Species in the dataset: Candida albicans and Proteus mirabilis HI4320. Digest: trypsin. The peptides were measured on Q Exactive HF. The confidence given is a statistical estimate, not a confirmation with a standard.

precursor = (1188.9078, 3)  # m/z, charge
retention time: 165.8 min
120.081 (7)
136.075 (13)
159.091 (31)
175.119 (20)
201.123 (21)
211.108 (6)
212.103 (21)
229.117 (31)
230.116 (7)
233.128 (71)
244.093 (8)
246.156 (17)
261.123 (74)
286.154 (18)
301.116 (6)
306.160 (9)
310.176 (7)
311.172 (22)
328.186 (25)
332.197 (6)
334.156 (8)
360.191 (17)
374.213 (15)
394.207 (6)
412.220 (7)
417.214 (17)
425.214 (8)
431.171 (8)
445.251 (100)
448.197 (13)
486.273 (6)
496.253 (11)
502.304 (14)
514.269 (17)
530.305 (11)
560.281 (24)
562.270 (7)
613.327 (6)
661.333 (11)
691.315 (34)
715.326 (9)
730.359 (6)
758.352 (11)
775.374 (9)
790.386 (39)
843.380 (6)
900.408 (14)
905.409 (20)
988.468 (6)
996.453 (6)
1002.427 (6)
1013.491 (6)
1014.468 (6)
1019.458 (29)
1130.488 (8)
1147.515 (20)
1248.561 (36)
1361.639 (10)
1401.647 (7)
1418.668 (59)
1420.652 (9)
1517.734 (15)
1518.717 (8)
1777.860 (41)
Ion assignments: y4 at 445.25; int PY at 261.12; int PY-CO at 233.13; y13 at 1418.67; y16 at 1777.86; y7 at 790.39; y11 at 1248.56; y6 at 691.32; b2 at 229.12; imm(W) at 159.09; y9 at 1019.46; b3 at 328.19; y5 at 560.28; int PNV at 311.17; a2 at 201.12; int NP at 212.10; y1 at 175.12; y8 at 905.41; y10 at 1147.52; int VW at 286.15; int PYVG at 417.21; b4 at 514.27; y2 at 246.16; int PYV at 360.19; y3 at 374.21; y14 at 1517.73; int WFN at 448.20; imm(Y) at 136.08; b6-NH3 at 758.35; b4-H2O at 496.25; b5 at 661.33; y12 at 1361.64; b6 at 775.37; int WF-CO at 306.16; int WF at 334.16; int DQ at 244.09; y10-NH3 at 1130.49; int NPNV at 425.21; imm(F) at 120.08; int PNVT at 412.22; b3-H2O at 310.18; y13-NH3 at 1401.65; y9-NH3 at 1002.43; int DQG at 301.12; a4 at 486.27; b2-H2O at 211.11
What it could be:
#1 EVVWFNPNVTSTDQGLPYVGLTQNDVMDAQAR - 0.99
Elemental formula: C156H238N42O52S; Calculated monoisotopic mass: 3563.6991 Da; Mass error: +0.7 ppm; Explained intensity: 88%; Bond coverage: 20 of 31; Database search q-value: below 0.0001; Source protein: D-serine dehydratase (dsdA, B4EUC4); Residues: 26-57; Species: Proteus mirabilis; Order not fixed by the main ion series: E1-V2, P7-L16, P17-Y18